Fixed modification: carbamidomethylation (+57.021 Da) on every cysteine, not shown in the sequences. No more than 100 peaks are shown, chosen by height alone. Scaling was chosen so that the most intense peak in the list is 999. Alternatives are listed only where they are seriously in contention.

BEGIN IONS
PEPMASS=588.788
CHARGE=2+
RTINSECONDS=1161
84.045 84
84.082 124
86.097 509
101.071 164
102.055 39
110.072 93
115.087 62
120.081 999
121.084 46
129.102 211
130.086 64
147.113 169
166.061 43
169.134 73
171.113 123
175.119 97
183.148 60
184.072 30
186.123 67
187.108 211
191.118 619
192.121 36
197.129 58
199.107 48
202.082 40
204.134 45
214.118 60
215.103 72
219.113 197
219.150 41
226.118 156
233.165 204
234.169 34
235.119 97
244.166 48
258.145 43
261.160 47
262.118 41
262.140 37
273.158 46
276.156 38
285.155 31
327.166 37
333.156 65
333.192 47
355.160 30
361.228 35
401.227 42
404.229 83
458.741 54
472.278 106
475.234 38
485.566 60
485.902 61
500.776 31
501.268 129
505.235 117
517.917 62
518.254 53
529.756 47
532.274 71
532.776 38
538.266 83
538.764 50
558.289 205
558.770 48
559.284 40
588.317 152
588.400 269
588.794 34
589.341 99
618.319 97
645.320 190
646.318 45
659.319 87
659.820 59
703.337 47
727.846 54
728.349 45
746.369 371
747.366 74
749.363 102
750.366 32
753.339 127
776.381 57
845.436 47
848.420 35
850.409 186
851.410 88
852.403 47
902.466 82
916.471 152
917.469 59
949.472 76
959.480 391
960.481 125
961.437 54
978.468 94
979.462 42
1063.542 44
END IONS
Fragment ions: 175.119 = y1 +R; 505.235 = y4 +SNE; 618.319 = y5 +I; 749.363 = y6 +M; 850.409 = y7 +T; 978.468 = y8 +Q; 538.266 = y9²⁺ +P; 199.107 = b2 +TP; 327.166 = b3 +Q; 961.437 = y8-NH3; 529.756 = y9-NH3²⁺; 171.113 = a2; 84.045 = Imm-E-H2O; 86.097 = Imm-L/I; 101.071 = Imm-Q; 102.055 = Imm-E; 538.764 = y9²⁺ M+1; 750.366 = y6 M+1; 851.410 = y7 M+1
Putative peptide: TPQTMISNER
Conf.: 99%
Formula: C47H81N15O18S; Theoretical neutral mass: 1175.5605 Da; Intensity explained: 20%; Backbone bonds with an ion: 7 of 9; Measured neutral mass: 1175.561 Da; Order taken from the database: S7-E9

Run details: Digest: trypsin. Method used for fragmentation: HCD.